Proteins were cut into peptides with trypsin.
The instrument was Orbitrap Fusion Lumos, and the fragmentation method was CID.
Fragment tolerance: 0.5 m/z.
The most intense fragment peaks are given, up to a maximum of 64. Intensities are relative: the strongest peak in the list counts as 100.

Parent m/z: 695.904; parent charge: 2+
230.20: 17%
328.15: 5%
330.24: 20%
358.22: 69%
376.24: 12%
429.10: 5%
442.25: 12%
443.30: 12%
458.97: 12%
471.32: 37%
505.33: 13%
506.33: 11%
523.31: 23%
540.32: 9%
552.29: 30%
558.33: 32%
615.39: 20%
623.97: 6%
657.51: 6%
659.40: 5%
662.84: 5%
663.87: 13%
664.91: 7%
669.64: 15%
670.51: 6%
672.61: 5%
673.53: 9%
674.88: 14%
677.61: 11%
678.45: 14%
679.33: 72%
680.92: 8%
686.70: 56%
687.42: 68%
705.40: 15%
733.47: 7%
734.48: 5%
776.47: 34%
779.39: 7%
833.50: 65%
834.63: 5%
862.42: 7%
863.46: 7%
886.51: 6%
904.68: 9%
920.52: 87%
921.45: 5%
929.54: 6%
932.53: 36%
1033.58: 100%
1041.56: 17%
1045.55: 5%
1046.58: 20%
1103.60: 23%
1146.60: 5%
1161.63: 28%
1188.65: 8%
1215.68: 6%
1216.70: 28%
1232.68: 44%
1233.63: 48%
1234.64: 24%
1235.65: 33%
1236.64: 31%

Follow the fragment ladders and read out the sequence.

For precursor m/z 695.904 and charge 2+: neutral mass 1389.793 Da.

From a start of water plus a proton (19.018), the y ions read from the C-terminal end:
y? 615.39: +596.37 = residues not identified by this step
y? 833.50: +218.11 = maybe A + F, or A + M(+15.99), or M + S; order not shown
y? 920.52: +87.02 = S
y? 1033.58: +113.06 = L/I
Step from the last y ion to MH+: 357.22 = Q with the terminal +229.16

Stepping through the b ions from the N-terminus, beginning from a proton (1.007):
b1 358.22: +357.21 = Q with the terminal +229.16
b2 471.32: +113.10 = L/I
b4 705.40: +234.08 = maybe A + Y, or F + S, or H + P, or M(+15.99) + S; order not shown
b5 776.47: +71.07 = A
b? 932.53: +156.06 = maybe R, or G + V; order not shown
b? 1046.58: +114.05 = N
b? 1103.60: +57.02 = G
b? 1216.70: +113.10 = L/I
From the final b ion to the full peptide (MH+, water subtracted): 156.09 = R

Between the cleavages of b 705.40 and y 833.50, by the precursor mass: 147.09 = F

That gives (+229.16)-QLSFA[156.06 Da]NGLR; these steps do not settle the rest. Any L could be I.

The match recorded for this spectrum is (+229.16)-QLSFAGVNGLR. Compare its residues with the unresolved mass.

- GV: calculated 156.090, observed 156.06
Whole peptide: calculated 1389.793 Da, measured 1389.793.

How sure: 99%
Identified fragments:
y3-NH3+ 328.15
a1+ 330.24
b1+ 358.22
y4-NH3+ 442.25
a2+ 443.30
b2+ 471.32
b3-H2O+ 540.32
y5+ or b3+ 558.33
y6+ 615.39
prec-H2O++ 686.70
b4+ 705.40
b5+ 776.47
y8+ 833.50
y8+ M+1 834.63
y9+ 920.52
y9+ M+1 921.45
b7+ 932.53
y10+ 1033.58
b8+ 1046.58
b9+ 1103.60
a10+ 1188.65
b10+ 1216.70